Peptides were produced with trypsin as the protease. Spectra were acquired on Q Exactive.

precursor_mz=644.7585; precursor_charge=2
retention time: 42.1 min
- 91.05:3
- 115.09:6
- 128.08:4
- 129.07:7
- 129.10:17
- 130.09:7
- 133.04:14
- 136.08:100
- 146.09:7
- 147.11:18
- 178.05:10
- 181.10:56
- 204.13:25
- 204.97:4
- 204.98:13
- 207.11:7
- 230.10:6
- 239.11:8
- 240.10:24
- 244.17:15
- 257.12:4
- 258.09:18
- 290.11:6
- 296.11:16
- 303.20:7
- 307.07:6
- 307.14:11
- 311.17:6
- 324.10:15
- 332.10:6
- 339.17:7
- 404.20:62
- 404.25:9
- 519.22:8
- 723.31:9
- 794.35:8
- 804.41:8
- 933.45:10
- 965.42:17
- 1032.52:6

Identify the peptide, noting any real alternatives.
YC(+57.02)GNAGFDPC(+57.02)K
Match confidence: 0.99

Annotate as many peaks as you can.
* 147.11 = y1
* 307.14 = y2
* 404.20 = y3
* 519.22 = y4
* 723.31 = y6
* 794.35 = y7
* 965.42 = y9
* 324.10 = b2
* 129.10 = y1-H2O
* 130.09 = y1-NH3
* 290.11 = y2-NH3
* 296.11 = a2
* 129.07 = internal-AG
* 230.10 = internal-PC(+57.02)-CO
* 258.09 = internal-PC(+57.02)
* 332.10 = internal-C(+57.02)GN
* 133.04 = C(cam) immonium
* 136.08 = Y immonium

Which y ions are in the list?
y1, y2, y3, y4, y6, y7 and y9.

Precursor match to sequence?
Calculation gives m/z 644.7579, hence an error of +0.9 ppm.

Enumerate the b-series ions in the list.
b2.